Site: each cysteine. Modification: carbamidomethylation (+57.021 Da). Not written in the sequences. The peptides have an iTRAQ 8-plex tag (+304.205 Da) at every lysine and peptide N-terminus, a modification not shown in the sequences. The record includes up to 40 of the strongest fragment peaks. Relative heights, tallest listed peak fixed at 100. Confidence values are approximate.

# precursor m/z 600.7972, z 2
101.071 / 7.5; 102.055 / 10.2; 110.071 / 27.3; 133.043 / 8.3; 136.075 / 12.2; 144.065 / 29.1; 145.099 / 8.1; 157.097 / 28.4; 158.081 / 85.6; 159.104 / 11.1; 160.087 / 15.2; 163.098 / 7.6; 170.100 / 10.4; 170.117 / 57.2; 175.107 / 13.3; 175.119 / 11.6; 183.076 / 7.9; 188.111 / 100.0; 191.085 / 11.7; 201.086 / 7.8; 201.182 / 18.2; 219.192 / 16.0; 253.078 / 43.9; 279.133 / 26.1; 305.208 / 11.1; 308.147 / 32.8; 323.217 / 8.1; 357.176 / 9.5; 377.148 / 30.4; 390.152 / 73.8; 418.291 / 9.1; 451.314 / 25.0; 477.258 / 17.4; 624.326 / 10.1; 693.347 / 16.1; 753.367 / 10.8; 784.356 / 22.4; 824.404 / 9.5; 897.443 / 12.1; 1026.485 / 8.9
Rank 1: GDFCIEVG (75%)
Interpreted peaks: y2+ = 175.107, b2+ = 477.258, b3+ = 624.326, b4+ = 784.356, b5+ = 897.443, b6+ = 1026.485, y2-H2O+ = 157.097, imm. E = 102.055, imm. C(cam) = 133.043

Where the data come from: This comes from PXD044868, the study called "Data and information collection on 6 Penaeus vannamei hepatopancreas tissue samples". The sample material stems from Penaeus vannamei. Digestion of the proteins employed trypsin. Note that the instrument was Q Exactive HF.